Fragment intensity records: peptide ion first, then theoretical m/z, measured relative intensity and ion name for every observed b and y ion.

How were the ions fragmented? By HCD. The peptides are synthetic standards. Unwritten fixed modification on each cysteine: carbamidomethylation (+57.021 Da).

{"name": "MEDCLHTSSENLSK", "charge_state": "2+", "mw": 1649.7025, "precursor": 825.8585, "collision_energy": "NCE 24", "mzs": [147.113, 234.145, 638.304, 695.817, 760.338, 764.378, 786.291, 865.426, 887.339, 974.371, 1002.485, 1115.569, 1304.488, 1417.572, 1504.604], "intensities": [0.330, 0.820, 0.470, 0.720, 0.200, 0.430, 0.630, 1.000, 0.250, 0.280, 0.700, 0.220, 0.220, 0.380, 0.280], "ann": ["y1", "y2", "y11++", "y12++", "y13++", "y7", "b6", "y8", "b7", "b8", "y9", "y10", "b11", "b12", "b13"]}

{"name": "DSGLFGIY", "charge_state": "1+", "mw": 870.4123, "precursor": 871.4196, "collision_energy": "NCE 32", "mzs": [182.081, 260.088, 295.165, 373.172, 520.240, 577.262, 756.393], "intensities": [0.270, 1.000, 0.370, 0.940, 0.170, 0.860, 0.210], "ann": ["y1", "b3", "y2", "b4", "b5", "b6", "y7"]}

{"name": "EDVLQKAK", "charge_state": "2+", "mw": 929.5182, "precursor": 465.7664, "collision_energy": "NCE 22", "mzs": [147.113, 218.150, 245.077, 294.197, 343.732, 344.145, 346.245, 401.245, 474.303, 585.288, 587.388, 686.456, 713.383, 784.420, 801.483], "intensities": [0.290, 0.180, 0.590, 0.080, 0.650, 0.400, 0.350, 0.380, 0.770, 0.070, 1.000, 0.620, 0.030, 0.240, 0.250], "ann": ["y1", "y2", "b2", "y5++", "y6++", "b3", "y3", "y7++", "y4", "b5", "y5", "y6", "b6", "b7", "y7"]}

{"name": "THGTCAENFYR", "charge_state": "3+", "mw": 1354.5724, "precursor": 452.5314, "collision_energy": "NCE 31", "mzs": [175.119, 239.114, 243.129, 279.110, 296.135, 314.629, 338.182, 397.183, 485.251, 557.214, 559.240, 599.294, 628.251, 728.336, 757.293, 799.373, 871.336], "intensities": [0.430, 0.390, 0.040, 0.080, 0.100, 0.050, 0.400, 0.220, 0.440, 0.380, 0.020, 1.000, 0.340, 0.290, 0.120, 0.060, 0.040], "ann": ["y1", "b2", "y3++", "b5++", "b3", "b6++", "y2", "b4", "y3", "b5", "y9++", "y4", "b6", "y5", "b7", "y6", "b8"]}

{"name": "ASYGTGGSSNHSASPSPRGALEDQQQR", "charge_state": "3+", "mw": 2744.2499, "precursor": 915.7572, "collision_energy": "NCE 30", "mzs": [159.076, 175.119, 379.161, 559.295, 649.334, 674.322, 741.376, 784.892, 803.364, 820.411, 851.382, 863.927, 915.412, 932.456, 989.478, 1019.418, 1032.994, 1076.510, 1093.989, 1105.021, 1106.450, 1133.531, 1177.487, 1184.055, 1212.566, 1294.098], "intensities": [0.125, 0.125, 0.125, 0.750, 0.062, 0.062, 0.500, 0.500, 0.250, 0.375, 0.187, 0.688, 0.125, 0.500, 0.250, 0.125, 0.375, 0.250, 0.187, 0.437, 0.125, 1.000, 0.062, 0.375, 0.562, 0.125], "ann": ["b2", "y1", "b4", "y4", "y11++", "y5", "y13++", "y14++", "y6", "y15++", "b18++", "y16++", "b20++", "y17++", "y18++", "b11", "y19++", "y20++", "b23++", "y21++", "b12", "y22++", "b13", "y23++", "y24++", "y25++"]}

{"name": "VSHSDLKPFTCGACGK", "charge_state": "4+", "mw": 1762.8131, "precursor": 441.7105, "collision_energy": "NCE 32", "mzs": [147.113, 182.586, 187.108, 204.134, 218.105, 324.167, 326.631, 337.847, 364.165, 411.199, 435.202, 492.223, 499.215, 506.267, 526.226, 526.578, 555.589, 556.790, 563.263, 619.805, 639.310, 652.254, 720.834, 753.302, 767.405, 900.370, 997.423], "intensities": [0.180, 0.020, 0.050, 0.360, 0.020, 0.120, 0.050, 0.020, 0.710, 0.050, 0.270, 1.000, 0.070, 0.120, 0.230, 0.050, 0.080, 0.060, 0.050, 0.020, 0.230, 0.300, 0.070, 0.090, 0.070, 0.060, 0.180], "ann": ["y1", "y3++", "b2", "y2", "y4++", "b3", "y6++", "b9+++", "y3", "b4", "y4", "y5", "y9++", "b9++", "b5", "y14+++", "y15+++", "b10++", "y10++", "y11++", "b6", "y6", "y13++", "y7", "b7", "y8", "y9"]}

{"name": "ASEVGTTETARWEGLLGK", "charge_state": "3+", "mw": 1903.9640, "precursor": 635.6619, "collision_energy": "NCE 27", "mzs": [147.113, 159.076, 204.134, 288.119, 317.218, 387.187, 487.324, 515.296, 565.819, 630.341, 680.865, 731.388, 759.899, 809.433, 873.955, 917.471], "intensities": [0.020, 0.100, 0.060, 0.180, 0.030, 0.050, 0.030, 0.010, 0.030, 0.080, 0.130, 0.130, 1.000, 0.430, 0.200, 0.050], "ann": ["y1", "b2", "y2", "b3", "y3", "b4", "y5", "y9++", "y10++", "y11++", "y12++", "y13++", "y14++", "y15++", "y16++", "y17++"]}

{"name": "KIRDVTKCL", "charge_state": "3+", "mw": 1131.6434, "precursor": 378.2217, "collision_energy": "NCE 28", "mzs": [132.102, 257.161, 292.133, 357.219, 398.287, 420.228, 421.266, 446.239, 501.282, 502.781, 513.314, 521.275, 612.383, 620.344, 713.430, 841.525, 891.472], "intensities": [0.120, 0.050, 0.320, 0.390, 0.010, 0.070, 0.140, 0.350, 0.070, 1.000, 0.040, 0.080, 0.020, 0.040, 0.360, 0.060, 0.020], "ann": ["y1", "b4++", "y2", "b6++", "b3", "y3", "b7++", "y7++", "b8++", "y8++", "b4", "y4", "b5", "y5", "b6", "b7", "y7"]}

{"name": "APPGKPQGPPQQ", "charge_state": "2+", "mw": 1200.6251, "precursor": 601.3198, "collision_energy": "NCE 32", "mzs": [147.076, 169.097, 266.150, 323.171, 372.188, 415.730, 451.266, 469.241, 517.275, 526.262, 528.285, 565.801, 676.378, 733.399, 751.373, 830.452, 879.468, 936.490, 1033.542, 1055.563, 1130.595], "intensities": [0.070, 0.270, 0.020, 0.020, 0.070, 0.010, 0.020, 0.130, 0.150, 0.080, 0.020, 0.580, 0.020, 0.040, 0.210, 0.020, 0.030, 0.080, 1.000, 0.040, 0.010], "ann": ["y1", "b2", "b3", "b4", "y3", "b9++", "b5", "y4", "y10++", "y5", "b11++", "y11++", "b7", "b8", "y7", "b9", "y8", "y9", "y10", "b11", "y11"]}

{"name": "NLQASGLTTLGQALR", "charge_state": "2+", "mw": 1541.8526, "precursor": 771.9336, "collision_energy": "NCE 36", "mzs": [175.119, 228.134, 288.203, 356.193, 359.240, 427.230, 487.299, 544.320, 571.283, 657.404, 758.452, 785.415, 859.500, 972.584, 1029.605, 1116.637, 1187.674, 1315.733], "intensities": [0.320, 0.300, 0.070, 0.480, 0.100, 0.090, 0.070, 0.380, 0.040, 0.220, 0.330, 0.060, 0.710, 0.220, 0.600, 0.980, 1.000, 0.330], "ann": ["y1", "b2", "y2", "b3", "y3", "b4", "y4", "y5", "b6", "y6", "y7", "b8", "y8", "y9", "y10", "y11", "y12", "y13"]}

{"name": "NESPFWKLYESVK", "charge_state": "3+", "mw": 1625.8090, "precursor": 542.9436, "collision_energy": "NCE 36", "mzs": [147.113, 244.093, 246.181, 313.163, 331.125, 333.213, 433.753, 462.256, 526.792, 600.327, 625.319, 648.853, 692.369, 738.403, 866.498, 1052.578, 1199.646], "intensities": [0.530, 0.430, 0.120, 0.020, 0.060, 0.400, 0.160, 0.340, 0.250, 0.320, 0.800, 0.550, 0.230, 1.000, 0.660, 0.550, 0.160], "ann": ["y1", "b2", "y2", "y5++", "b3", "y3", "y7++", "y4", "y8++", "y9++", "y5", "y10++", "y11++", "y6", "y7", "y8", "y9"]}

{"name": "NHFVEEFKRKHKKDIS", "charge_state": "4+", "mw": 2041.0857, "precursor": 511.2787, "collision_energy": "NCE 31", "mzs": [106.050, 110.071, 252.109, 364.208, 399.178, 429.595, 472.609, 506.307, 515.623, 548.646, 570.354, 590.351, 597.669, 608.660, 627.289, 643.355, 643.888, 646.355, 708.410, 756.331, 772.931], "intensities": [0.611, 0.278, 0.889, 0.111, 0.222, 0.667, 0.222, 0.111, 0.056, 0.222, 0.167, 0.111, 1.000, 0.333, 0.167, 0.111, 0.222, 0.389, 0.222, 0.111, 0.278], "ann": ["y1", "imm. H", "b2", "y6++", "b3", "y10+++", "y11+++", "y8++", "y12+++", "y13+++", "y9++", "y5", "y14+++", "b14+++", "b5", "y15+++", "y10++", "b15+++", "y11++", "b6", "y12++"]}